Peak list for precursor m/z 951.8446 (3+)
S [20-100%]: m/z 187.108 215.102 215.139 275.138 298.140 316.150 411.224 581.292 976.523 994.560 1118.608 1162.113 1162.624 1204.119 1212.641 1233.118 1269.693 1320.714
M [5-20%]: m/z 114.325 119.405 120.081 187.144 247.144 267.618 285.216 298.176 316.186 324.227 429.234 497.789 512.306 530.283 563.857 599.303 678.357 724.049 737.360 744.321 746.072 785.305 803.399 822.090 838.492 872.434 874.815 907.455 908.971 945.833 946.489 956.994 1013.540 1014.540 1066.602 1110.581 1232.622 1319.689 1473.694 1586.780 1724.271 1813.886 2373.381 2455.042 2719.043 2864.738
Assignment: DVTLTSPLLVNLLQSDISAGHFGVNNK isolated at M+1
Posterior probability: 0.90
Calculated mass: 2851.5080 Da | Bond coverage: 12 of 26 | Precursor neutral mass: 2852.512 Da (M+1 peak) | Order taken from the database: D1-V2, P7-L8, N11-L12, Q14-A19, G20-H21, F22-K27
Peak labels: 1118.608 y21++, 316.150 b3, 1162.624 y22++ M+1, 298.140 b3-H2O, 187.108 a2, 1212.641 y23++, 215.102 b2, 411.224 b4-H2O, 1162.113 y22++, 215.139 int. TL, 1204.119 y23-NH3++, 1586.780 y15, 1473.694 y14, 187.144 int. TL-CO, 956.994 y18++, 1813.886 y17, 530.283 b5, 120.081 imm(F), 298.176 int. SPL, 1319.689 y25++, 1013.540 y19++, 599.303 b6-H2O, 872.434 y8, 678.357 y6, 737.360 y14++, 945.833 precursor-NH3+++, 429.234 b4, 324.227 int. PLL, 907.455 y17++, 316.186 int. TLT

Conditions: This sample is of Homo sapiens origin. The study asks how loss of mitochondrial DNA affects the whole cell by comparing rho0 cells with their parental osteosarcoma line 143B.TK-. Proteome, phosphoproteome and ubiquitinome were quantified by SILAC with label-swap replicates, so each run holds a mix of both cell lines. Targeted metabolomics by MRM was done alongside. Conditions of this sample: material: cells; strain: 143B.TK- and its rho0 derivative (mixed); method: SILAC labelling, Q Exactive; silac mix: rho0 cells versus parental 143B.TK- cells. Digestion was done with trypsin. Peptides were fragmented with HCD.